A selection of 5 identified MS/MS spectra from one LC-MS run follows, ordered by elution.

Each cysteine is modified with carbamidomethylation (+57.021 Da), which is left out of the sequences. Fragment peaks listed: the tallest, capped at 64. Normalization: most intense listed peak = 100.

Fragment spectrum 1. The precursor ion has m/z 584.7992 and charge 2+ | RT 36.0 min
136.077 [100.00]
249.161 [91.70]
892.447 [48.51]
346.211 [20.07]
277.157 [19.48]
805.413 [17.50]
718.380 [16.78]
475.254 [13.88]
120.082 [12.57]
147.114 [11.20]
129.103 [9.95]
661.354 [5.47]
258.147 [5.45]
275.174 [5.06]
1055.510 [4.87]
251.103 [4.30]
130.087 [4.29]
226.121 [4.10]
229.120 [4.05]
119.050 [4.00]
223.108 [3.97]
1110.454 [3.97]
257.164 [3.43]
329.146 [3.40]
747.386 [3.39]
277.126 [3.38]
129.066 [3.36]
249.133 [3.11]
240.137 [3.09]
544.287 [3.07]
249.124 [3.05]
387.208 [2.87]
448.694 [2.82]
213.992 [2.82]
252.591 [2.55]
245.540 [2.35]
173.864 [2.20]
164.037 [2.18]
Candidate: IYSSGSVEAQK, 99%
Chemical formula: C50H81N13O19
Theoretical neutral mass: 1167.5772 Da
Error: +5.7 ppm
Bonds covered: 9 of 10
Protein: Enolase-phosphatase E1 (ENOPH1, Q9UHY7)
Protein positions: 151-161
Precursor neutral mass: 1167.584 Da
Peak annotations:
129.103 y1-H2O
130.087 y1-NH3
136.077 Imm-Y
147.114 y1
223.108 internal YS-CO
229.120 internal VE
249.161 a2
251.103 internal YS
257.164 y2-H2O
258.147 y2-NH3
275.174 y2
277.157 b2
329.146 internal EAQ
346.211 y3
475.254 y4
661.354 y6
718.380 y7
805.413 y8
892.447 y9
1055.510 y10

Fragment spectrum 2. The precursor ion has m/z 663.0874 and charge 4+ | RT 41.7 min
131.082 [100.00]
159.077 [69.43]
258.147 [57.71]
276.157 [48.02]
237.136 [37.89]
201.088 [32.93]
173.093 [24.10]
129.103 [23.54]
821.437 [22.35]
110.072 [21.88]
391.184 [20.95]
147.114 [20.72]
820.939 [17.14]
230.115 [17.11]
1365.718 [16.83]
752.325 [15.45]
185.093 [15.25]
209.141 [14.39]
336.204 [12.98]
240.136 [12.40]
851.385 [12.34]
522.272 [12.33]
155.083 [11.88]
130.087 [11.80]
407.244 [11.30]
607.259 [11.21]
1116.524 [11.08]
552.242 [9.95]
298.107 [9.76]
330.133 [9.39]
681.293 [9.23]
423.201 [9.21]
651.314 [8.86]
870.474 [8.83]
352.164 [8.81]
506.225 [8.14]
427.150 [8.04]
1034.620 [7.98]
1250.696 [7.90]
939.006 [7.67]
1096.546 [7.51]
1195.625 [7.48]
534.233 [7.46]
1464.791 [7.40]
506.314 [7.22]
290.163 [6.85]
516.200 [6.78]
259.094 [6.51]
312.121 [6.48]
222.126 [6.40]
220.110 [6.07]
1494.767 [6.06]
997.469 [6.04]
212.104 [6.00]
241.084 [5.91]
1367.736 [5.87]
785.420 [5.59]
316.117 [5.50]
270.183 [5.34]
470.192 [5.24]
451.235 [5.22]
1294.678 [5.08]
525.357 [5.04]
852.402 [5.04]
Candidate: SAAEEADVHVAVVVRPGNAGLTDDEK, 90%
Chemical formula: C111H181N33O42
Theoretical neutral mass: 2648.3042 Da
Error: +6.1 ppm
Bonds covered: 11 of 25
Protein: Enolase-phosphatase E1 (ENOPH1, Q9UHY7)
Protein positions: 218-243
Precursor neutral mass: 2648.320 Da
Peak annotations:
110.072 Imm-H
129.103 y1-H2O
130.087 y1-NH3
131.082 a2
147.114 y1
155.083 internal PG
159.077 b2
173.093 internal AE-CO
201.088 internal AE
209.141 internal VH-CO
212.104 b3-H2O
230.115 b3
237.136 internal VH
241.084 internal EE-H2O
258.147 y2-H2O
259.094 internal EE
270.183 internal VAV
276.157 y2
298.107 internal EAD-H2O
312.121 internal AEE-H2O
316.117 internal EAD
330.133 internal AEE
336.204 internal VHV
352.164 y6-NH3^2
391.184 y3
407.244 internal VHVA
423.201 internal ADVH
451.235 internal DVHV
470.192 b5-H2O
607.259 y5
785.420 y15^2
820.939 y16^2
821.437 y16^2 isotope
870.474 y17^2
939.006 y18^2
1116.524 y11

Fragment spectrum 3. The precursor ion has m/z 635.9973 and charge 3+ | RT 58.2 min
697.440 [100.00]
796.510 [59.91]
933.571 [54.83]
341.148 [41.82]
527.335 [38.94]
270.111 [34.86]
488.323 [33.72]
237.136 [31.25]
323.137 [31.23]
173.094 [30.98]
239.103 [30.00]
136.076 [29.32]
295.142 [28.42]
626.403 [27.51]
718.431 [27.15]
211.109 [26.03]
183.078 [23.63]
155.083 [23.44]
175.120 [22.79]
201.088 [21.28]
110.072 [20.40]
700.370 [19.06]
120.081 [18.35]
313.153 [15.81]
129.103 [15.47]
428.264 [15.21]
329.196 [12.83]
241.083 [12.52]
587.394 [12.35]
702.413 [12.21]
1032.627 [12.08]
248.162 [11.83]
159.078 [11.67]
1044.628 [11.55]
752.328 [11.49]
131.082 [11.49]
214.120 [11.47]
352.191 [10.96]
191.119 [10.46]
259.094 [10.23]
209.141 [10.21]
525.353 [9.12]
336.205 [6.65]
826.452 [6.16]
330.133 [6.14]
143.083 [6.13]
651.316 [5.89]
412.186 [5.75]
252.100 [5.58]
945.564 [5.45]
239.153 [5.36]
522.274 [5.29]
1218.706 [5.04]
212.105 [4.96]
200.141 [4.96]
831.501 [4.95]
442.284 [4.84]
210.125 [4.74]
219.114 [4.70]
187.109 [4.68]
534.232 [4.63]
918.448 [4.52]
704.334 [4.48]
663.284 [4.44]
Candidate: EASAAEEADVHVAVVVRPG, 99%
Chemical formula: C81H132N24O29
Theoretical neutral mass: 1904.9592 Da
Error: +5.7 ppm
Bonds covered: 10 of 18
Protein: Enolase-phosphatase E1 (ENOPH1, Q9UHY7)
Protein positions: 216-234
Precursor neutral mass: 1904.970 Da
Peak annotations:
110.072 Imm-H
131.082 internal AS-CO
143.083 internal AA
155.083 y2-H2O
159.078 internal AS
173.094 y2
183.078 b2-H2O
201.088 b2
209.141 internal VH-CO
237.136 internal VH
241.083 internal EE-H2O
259.094 internal EE
270.111 b3-H2O
329.196 y3
330.133 internal AEE
336.205 internal VHV
341.148 b4-H2O
412.186 b5-H2O
428.264 y4
527.335 y5
626.403 y6
697.440 y7
796.510 y8
933.571 y9
1218.706 y12

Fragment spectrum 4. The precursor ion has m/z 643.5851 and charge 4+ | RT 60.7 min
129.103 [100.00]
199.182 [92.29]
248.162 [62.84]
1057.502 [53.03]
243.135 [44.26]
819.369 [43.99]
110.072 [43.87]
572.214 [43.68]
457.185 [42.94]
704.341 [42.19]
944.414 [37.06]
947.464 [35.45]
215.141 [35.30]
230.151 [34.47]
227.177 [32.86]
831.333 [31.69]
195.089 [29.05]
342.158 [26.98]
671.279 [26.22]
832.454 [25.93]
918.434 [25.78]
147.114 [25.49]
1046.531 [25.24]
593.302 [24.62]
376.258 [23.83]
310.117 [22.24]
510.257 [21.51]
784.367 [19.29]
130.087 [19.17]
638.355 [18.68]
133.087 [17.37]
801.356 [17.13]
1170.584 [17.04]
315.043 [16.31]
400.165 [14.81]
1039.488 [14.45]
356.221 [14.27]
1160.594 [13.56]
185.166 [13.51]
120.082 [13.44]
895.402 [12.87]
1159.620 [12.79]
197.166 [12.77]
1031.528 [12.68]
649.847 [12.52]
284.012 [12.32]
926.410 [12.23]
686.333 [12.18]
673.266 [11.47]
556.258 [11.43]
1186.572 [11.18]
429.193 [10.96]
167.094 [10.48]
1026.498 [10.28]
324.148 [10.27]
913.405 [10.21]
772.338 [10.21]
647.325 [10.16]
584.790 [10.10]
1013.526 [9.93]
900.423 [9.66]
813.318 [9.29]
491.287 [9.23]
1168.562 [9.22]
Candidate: KLLFGHSTEGDILELVDGHFDTK, 99%
Chemical formula: C116H179N29O37
Theoretical neutral mass: 2570.3017 Da
Error: +3.7 ppm
Bonds covered: 10 of 22
Protein: Enolase-phosphatase E1 (ENOPH1, Q9UHY7)
Protein positions: 161-183
Precursor neutral mass: 2570.311 Da
Peak annotations:
110.072 Imm-H
120.082 Imm-F
129.103 y1-H2O
130.087 y1-NH3
147.114 y1
230.151 y2-H2O
248.162 y2
310.117 internal DGH
342.158 internal FGH
356.221 internal ILE
400.165 internal HFD
429.193 internal FGHS
457.185 internal DGHF
510.257 y4
584.790 b11-NH3^2
593.302 b11^2
647.325 y5
649.847 b12^2
686.333 y6-H2O
704.341 y6
801.356 y7-H2O
819.369 y7
900.423 y8-H2O
918.434 y8
1013.526 y9-H2O
1026.498 y19-H2O^2
1031.528 y9
1168.562 b11-NH3

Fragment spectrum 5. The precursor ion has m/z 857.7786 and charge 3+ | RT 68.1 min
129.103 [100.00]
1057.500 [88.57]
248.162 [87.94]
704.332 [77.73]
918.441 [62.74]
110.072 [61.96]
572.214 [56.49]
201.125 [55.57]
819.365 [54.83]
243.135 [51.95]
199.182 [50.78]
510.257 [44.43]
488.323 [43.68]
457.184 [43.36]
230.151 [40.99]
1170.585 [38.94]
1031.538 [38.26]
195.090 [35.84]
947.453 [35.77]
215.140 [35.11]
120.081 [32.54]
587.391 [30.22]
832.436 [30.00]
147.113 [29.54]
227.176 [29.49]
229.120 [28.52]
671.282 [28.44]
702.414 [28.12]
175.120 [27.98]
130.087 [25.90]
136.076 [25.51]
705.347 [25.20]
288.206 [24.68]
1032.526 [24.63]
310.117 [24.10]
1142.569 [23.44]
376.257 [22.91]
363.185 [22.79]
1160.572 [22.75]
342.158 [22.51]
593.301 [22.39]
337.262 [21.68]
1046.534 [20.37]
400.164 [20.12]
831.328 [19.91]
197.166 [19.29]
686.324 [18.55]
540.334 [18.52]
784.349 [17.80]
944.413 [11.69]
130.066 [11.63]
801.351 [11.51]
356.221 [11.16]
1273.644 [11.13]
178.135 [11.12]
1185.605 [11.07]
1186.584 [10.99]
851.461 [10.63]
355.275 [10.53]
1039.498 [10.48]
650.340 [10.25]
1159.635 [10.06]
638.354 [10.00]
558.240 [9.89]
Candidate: KLLFGHSTEGDILELVDGHFDTK, 99%
Chemical formula: C116H179N29O37
Theoretical neutral mass: 2570.3017 Da
Error: +4.8 ppm
Bonds covered: 11 of 22
Protein: Enolase-phosphatase E1 (ENOPH1, Q9UHY7)
Protein positions: 161-183
Precursor neutral mass: 2570.314 Da
Peak annotations:
110.072 Imm-H
120.081 Imm-F
129.103 y1-H2O
130.087 y1-NH3
147.113 y1
230.151 y2-H2O
248.162 y2
310.117 internal DGH
337.262 b3-H2O
342.158 internal FGH
355.275 b3
356.221 internal ILE
363.185 y3
400.164 internal HFD
457.184 internal DGHF
510.257 y4
593.301 b11^2
686.324 y6-H2O
704.332 y6
801.351 y7-H2O
819.365 y7
918.441 y8
1031.538 b19^2
1142.569 y10-H2O
1160.572 y10
1185.605 b11
1273.644 y11

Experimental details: The sample is from Homo sapiens. Fragmented using HCD.